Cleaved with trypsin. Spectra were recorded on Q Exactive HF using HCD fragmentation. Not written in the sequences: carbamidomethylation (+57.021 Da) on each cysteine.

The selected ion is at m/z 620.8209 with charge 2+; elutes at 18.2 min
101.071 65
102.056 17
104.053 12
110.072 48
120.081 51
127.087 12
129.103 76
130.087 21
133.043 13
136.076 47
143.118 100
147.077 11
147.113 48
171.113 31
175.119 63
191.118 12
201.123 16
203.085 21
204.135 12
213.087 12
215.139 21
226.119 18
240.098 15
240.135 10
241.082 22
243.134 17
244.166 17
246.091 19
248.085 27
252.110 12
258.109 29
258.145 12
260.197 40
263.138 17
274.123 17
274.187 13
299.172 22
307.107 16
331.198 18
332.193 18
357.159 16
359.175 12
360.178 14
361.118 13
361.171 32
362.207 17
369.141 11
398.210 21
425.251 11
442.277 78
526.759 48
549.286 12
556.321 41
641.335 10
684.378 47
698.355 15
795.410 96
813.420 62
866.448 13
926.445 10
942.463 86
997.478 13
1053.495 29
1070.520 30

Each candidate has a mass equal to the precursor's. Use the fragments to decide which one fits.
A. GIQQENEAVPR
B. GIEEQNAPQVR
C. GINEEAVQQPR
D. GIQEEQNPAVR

The answer is D, GIQEEQNPAVR.

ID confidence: firm
Peak annotations:
101.071	Q immonium
102.056	E immonium
143.118	a2
171.113	b2
175.119	y1
240.098	internal QE-H2O
258.109	internal QE
274.187	y2
299.172	b3
398.210	y7-H2O^2
425.251	y4-NH3
442.277	y4
526.759	y9-H2O^2
556.321	y5
684.378	y6
795.410	y7-H2O
813.420	y7
942.463	y8
1053.495	y9-NH3
1070.520	y9